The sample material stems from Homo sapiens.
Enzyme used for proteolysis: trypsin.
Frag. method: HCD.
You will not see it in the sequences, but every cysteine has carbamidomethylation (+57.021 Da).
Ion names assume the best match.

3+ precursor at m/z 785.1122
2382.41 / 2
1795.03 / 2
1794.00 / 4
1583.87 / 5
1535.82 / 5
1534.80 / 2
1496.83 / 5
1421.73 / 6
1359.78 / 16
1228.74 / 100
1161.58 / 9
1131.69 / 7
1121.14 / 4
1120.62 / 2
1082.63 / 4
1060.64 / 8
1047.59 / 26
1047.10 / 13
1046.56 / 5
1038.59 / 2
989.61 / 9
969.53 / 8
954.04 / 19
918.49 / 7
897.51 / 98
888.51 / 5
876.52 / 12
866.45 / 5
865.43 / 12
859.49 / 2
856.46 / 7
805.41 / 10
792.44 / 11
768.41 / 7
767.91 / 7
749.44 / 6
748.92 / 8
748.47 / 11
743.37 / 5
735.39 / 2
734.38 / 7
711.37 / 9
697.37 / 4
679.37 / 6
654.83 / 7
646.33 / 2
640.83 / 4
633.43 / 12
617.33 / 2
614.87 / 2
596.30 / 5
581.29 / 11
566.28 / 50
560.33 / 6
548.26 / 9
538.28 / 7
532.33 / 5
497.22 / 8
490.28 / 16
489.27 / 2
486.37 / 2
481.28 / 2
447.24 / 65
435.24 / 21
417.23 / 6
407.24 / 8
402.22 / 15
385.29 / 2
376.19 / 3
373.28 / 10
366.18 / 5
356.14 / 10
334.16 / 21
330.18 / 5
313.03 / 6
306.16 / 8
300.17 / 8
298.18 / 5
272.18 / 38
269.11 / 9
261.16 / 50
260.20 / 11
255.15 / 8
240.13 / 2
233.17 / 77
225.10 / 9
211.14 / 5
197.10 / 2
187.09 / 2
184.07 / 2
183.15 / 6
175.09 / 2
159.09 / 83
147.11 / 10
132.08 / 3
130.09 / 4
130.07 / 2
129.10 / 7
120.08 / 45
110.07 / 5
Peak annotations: {"147.11": "y(1)", "260.20": "y(2)", "373.28": "y(3)", "486.37": "y(4)", "633.43": "y(5)", "748.47": "y(6)", "876.52": "y(7)", "989.61": "y(8)", "1060.64": "y(9)", "1131.69": "y(10)", "1228.74": "y(11)", "614.87": "y(11)^2", "1359.78": "y(12)", "1496.83": "y(13)", "748.92": "y(13)^2", "1583.87": "y(14)", "792.44": "y(14)^2", "1794.00": "y(16)", "897.51": "y(16)^2", "954.04": "y(17)^2", "1047.10": "y(18)^2", "1120.62": "y(19)^2", "261.16": "b(2)", "447.24": "b(3)", "560.33": "b(4)", "129.10": "y(1)-18", "130.09": "y(1)-17", "859.49": "y(7)-17", "888.51": "y(16)-18^2", "233.17": "a(2)", "532.33": "a(4)", "183.15": "internal IP-28", "197.10": "internal SH-28", "211.14": "internal IP", "225.10": "internal SH", "240.13": "internal PAA", "269.11": "internal HM", "272.18": "internal WI-28", "298.18": "internal PLS", "300.17": "internal WI", "306.16": "internal FW-28", "334.16": "internal FW", "356.14": "internal SHM", "376.19": "internal DFL", "435.24": "internal PLSH", "481.28": "internal PAALQ", "489.27": "internal DFLL", "566.28": "internal PLSHM", "596.30": "internal PAALQD", "110.07": "immonium H", "120.08": "immonium F", "159.09": "immonium W", "1047.59": "y(18)^2+i"}
Best candidate: IFWIPLSHMPAALQDFLLLK [near certain, 99%]
Modifications: none
Elemental formula: C116H177N25O25S
Monoisotopic mass: 2352.3068 Da
Precursor error: +3.4 ppm
Source protein: Dehydrogenase/reductase SDR family member 9 (DHRS9, Q9BPW9)
Protein's organism: Homo sapiens
Residues whose order the peaks leave open: P5-L6